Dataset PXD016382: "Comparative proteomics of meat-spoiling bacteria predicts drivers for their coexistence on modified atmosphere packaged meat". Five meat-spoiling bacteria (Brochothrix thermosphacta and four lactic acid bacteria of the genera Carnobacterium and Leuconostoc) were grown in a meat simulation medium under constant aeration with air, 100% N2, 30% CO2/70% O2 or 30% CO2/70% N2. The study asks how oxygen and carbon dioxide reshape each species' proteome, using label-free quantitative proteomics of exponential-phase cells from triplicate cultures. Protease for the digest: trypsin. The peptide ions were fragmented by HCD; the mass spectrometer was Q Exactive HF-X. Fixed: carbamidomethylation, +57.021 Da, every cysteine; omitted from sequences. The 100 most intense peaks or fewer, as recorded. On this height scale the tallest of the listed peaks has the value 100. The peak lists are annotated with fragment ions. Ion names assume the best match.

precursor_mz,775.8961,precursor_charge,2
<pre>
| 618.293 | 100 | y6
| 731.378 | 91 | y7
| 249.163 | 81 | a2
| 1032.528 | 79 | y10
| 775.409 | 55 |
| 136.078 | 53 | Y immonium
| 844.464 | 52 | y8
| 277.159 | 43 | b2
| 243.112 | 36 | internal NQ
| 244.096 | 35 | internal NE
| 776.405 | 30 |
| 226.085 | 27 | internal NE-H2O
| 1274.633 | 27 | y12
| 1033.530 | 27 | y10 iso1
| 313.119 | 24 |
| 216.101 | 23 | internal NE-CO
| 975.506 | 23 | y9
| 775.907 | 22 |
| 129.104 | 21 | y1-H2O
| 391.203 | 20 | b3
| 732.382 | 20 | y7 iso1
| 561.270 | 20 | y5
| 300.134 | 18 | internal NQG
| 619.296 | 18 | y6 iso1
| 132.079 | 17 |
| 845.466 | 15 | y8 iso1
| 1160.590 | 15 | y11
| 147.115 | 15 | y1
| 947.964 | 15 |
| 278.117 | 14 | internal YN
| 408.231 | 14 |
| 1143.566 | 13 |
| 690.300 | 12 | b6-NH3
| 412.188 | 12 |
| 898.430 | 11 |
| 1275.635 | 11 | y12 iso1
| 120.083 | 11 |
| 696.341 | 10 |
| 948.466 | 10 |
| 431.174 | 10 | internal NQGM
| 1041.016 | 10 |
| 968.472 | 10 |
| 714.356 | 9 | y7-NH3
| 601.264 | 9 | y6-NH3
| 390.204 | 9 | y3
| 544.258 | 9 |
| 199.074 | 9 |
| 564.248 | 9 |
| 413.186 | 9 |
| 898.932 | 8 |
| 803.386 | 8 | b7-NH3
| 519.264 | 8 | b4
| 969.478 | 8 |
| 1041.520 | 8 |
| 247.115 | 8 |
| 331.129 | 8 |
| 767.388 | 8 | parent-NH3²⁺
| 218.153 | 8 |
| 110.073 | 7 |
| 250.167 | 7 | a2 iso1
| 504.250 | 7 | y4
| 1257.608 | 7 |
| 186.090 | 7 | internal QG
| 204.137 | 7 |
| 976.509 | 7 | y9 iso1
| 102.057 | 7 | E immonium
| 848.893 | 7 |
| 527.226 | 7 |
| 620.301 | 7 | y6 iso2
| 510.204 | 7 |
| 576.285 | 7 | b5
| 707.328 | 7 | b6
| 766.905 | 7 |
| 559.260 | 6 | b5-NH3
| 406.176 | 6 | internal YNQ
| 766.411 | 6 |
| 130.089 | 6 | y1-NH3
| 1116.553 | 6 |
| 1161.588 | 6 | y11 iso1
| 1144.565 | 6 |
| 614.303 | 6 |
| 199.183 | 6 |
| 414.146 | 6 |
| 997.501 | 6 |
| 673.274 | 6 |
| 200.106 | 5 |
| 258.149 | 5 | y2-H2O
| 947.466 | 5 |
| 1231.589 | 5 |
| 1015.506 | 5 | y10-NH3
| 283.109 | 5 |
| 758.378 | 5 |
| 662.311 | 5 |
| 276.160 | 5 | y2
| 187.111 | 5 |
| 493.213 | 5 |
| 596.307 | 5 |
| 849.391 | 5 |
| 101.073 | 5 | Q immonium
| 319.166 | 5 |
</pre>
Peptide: LYNQGMILGGNNEK, almost certain
Modified residues: none; Chemical formula: C66H107N19O22S; Calculated monoisotopic mass: 1549.7559 Da; Error: +14.0 ppm; Matched intensity: 68%; Backbone bonds with an ion: 12 of 13; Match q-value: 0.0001; Protein match: Leucine--tRNA ligase (leuS, A0AAW8RHJ0); Organism: Carnobacterium divergens; Observed mass: 1549.778 Da; Order taken from the database: L1-Y2